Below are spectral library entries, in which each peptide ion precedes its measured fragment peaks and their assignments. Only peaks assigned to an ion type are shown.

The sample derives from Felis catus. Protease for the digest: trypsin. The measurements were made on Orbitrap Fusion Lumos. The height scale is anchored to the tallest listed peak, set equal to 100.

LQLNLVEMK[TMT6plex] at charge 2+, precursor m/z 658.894
<pre>
mz = 101.070; abundance = 5; label = Imm-Q,
mz = 102.054; abundance = 4; label = Imm-E,
mz = 200.138; abundance = 6; label = internal LN-28,
mz = 214.154; abundance = 5; label = a2,
mz = 225.122; abundance = 17; label = b2-17,
mz = 228.133; abundance = 29; label = internal LN,
mz = 230.169; abundance = 43; label = intact tag,
mz = 242.149; abundance = 63; label = b2,
mz = 327.201; abundance = 4; label = internal NLV,
mz = 341.217; abundance = 18; label = internal LNL,
mz = 355.232; abundance = 9; label = b3,
mz = 356.191; abundance = 7; label = internal QLN,
mz = 376.274; abundance = 62; label = y1,
mz = 452.248; abundance = 14; label = b4-17,
mz = 469.276; abundance = 9; label = b4,
mz = 507.314; abundance = 46; label = y2,
mz = 554.364; abundance = 5; label = a5,
mz = 582.360; abundance = 5; label = b5,
mz = 618.345; abundance = 9; label = y3-18,
mz = 636.356; abundance = 100; label = y3,
mz = 735.424; abundance = 84; label = y4,
mz = 848.507; abundance = 31; label = y5,
mz = 945.519; abundance = 5; label = y6-17,
mz = 962.550; abundance = 34; label = y6,
mz = 1075.633; abundance = 31; label = y7
</pre>
P(correct): 99%